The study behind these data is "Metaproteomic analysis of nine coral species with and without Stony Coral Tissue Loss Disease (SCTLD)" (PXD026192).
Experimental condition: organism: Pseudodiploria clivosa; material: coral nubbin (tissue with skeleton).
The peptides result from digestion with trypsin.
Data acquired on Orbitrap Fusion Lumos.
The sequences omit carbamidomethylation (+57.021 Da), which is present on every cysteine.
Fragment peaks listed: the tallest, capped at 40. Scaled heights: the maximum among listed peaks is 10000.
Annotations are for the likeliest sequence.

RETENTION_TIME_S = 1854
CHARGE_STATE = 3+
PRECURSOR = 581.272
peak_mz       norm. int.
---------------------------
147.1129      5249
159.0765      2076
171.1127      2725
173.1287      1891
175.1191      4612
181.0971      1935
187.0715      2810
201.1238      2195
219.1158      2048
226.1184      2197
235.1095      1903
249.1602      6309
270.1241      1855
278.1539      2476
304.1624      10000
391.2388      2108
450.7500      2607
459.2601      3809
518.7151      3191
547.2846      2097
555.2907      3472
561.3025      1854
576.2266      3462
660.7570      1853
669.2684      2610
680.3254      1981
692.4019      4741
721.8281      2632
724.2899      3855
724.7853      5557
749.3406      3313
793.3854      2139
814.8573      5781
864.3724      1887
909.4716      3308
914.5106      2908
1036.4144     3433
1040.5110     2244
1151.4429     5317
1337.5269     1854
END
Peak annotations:
- 147.1129: y1+ +K
- 680.3254: y5+
- 909.4716: y7+ +TK
- 1040.5110: y8+ +M
- 721.8281: y12++
- 814.8573: y14++ +GE
- 171.1127: b2+ +LG
Potential peptides:
1) LGEGEN[Deamidated]TMTKEEFQK - 95%
Elemental formula: C73H116N18O29S
Share of listed intensity explained: 19%
Cleavages seen: 7 of 14
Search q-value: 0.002